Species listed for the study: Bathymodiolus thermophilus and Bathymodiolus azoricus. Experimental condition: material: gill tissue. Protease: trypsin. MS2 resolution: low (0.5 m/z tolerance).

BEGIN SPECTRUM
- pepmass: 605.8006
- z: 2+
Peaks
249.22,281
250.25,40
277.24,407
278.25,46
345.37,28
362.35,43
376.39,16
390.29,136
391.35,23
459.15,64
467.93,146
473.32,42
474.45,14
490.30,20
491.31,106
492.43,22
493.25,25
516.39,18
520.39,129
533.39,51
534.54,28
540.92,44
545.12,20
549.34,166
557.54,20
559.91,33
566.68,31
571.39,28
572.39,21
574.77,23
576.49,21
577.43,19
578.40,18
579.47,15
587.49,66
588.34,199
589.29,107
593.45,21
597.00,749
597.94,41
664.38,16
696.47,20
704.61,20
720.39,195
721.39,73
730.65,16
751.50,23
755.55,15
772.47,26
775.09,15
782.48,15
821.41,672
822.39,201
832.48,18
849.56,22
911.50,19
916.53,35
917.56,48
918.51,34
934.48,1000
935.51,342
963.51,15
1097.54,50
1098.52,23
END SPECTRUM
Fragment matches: a2 (249.22), b2 (277.24), b3 (390.29), b3 M+1 (391.35), y8^2+ (467.93), y4 or b4 (491.31), y9^2+ (549.34), b5-18 or y5-17 (588.34), prec-18^2+ (597.00), y6 or b6 (720.39), y7 (821.41), y7 M+1 (822.39), b7 (849.56), y8-18 (916.53), y8-17 (917.56), y8-17 M+1 (918.51), y8 (934.48), y8 M+1 (935.51), b8 (963.51), y9 (1097.54), y9 M+1 (1098.52)
Candidate sequences:
1. IYLTDNENTK, 0.99
Modifications: none; Calculated monoisotopic mass: 1209.5877 Da; Mass error: -0.9 ppm; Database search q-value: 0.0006